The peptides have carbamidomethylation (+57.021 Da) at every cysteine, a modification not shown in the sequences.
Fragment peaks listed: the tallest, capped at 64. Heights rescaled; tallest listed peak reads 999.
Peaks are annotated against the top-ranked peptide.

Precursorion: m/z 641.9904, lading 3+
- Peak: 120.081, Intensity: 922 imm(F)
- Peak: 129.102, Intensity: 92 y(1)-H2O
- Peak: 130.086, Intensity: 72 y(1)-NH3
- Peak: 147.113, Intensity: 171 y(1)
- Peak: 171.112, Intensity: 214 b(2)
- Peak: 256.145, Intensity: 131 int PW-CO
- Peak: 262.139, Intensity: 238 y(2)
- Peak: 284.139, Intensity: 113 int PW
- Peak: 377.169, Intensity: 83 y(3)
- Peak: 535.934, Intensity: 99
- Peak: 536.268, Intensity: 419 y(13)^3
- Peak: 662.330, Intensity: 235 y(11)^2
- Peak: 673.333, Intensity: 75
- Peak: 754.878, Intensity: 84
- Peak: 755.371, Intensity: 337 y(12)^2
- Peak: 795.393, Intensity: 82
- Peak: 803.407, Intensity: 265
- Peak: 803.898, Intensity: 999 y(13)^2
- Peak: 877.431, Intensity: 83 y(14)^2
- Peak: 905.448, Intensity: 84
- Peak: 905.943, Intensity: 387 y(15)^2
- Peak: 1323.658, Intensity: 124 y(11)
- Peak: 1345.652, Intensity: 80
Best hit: IGFPWSEIRNISFN[Deamidated]DK
Confidence: strong, 90%
Alternative assignments: IGFPWSEIRN[Deamidated]ISFNDK - very weak, 10%
Mods: deamidation on N14; Bond coverage: 8 of 15; Order not fixed by the main ion series: S6-F13

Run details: The analysed material came from Homo sapiens. The sample was digested using trypsin. Precursor fragmentation: HCD.